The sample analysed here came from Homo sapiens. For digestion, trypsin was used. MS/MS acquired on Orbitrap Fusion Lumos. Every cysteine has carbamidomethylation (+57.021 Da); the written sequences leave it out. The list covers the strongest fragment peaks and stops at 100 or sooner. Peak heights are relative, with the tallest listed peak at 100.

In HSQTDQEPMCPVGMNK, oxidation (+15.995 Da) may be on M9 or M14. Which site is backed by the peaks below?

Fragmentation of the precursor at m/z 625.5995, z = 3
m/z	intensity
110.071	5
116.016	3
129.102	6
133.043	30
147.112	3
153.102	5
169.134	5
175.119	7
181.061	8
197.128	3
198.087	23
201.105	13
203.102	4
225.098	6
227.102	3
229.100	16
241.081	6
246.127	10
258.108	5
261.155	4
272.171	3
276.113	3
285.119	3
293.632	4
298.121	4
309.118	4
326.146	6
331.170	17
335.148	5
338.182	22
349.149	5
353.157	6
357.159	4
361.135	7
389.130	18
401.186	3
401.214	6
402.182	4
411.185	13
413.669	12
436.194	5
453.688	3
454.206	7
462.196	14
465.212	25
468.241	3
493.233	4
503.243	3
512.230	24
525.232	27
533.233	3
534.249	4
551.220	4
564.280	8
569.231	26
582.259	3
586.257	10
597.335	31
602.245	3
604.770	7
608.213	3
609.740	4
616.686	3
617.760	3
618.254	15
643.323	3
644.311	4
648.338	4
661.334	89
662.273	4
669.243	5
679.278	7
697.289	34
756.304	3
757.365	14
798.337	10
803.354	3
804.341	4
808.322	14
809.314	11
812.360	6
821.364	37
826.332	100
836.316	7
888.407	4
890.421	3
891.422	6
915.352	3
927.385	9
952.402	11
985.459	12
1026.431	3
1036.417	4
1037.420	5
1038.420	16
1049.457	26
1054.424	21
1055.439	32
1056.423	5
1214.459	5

y4 at 465.212, y6 at 661.334 and y7 at 821.364 will fit M14 but will not fit M9. Site: M14. Peptide: HSQTDQEPMCPVGM[Oxidation]NK.

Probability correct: 0.99
Fragment assignments: H immonium 110.071, y1-18 129.102, C(cam) immonium 133.043, y1 147.112, PV-28 internal 169.134, PV internal 197.128, PM-28 internal 201.105, b2 225.098, EP internal 227.102, PM internal 229.100, QE internal 258.108, y2 261.155, b5-18(2+) 276.113, b5(2+) 285.119, y6(2+) 331.170, b3-18 335.148, b6(2+) 349.149, b3 353.157, CPV internal 357.159, PMC internal 389.130, PVGM[Oxidation] internal 401.186, y4-64 401.214, y7(2+) 411.185, b7(2+) 413.669, b4-18 436.194, b8-17(2+) 453.688, b4 454.206, b8(2+) 462.196, y4 465.212, y9-64(2+) 493.233, y9(2+) 525.232, b5-18 551.220, y5 564.280, b5 569.231, y6-64 597.335, y6-17 644.311, y6 661.334, b6-18 679.278, b6 697.289, y7-64 757.365, a7 798.337, y7-17 804.341, b7-18 808.322, y7 821.364, b7 826.332, y8-64 888.407, y8 952.402, y9-64 985.459, a9 1026.431, b9-18 1036.417, b9-18 isotope 1037.420, y9 1049.457, b9 1054.424, b10 1214.459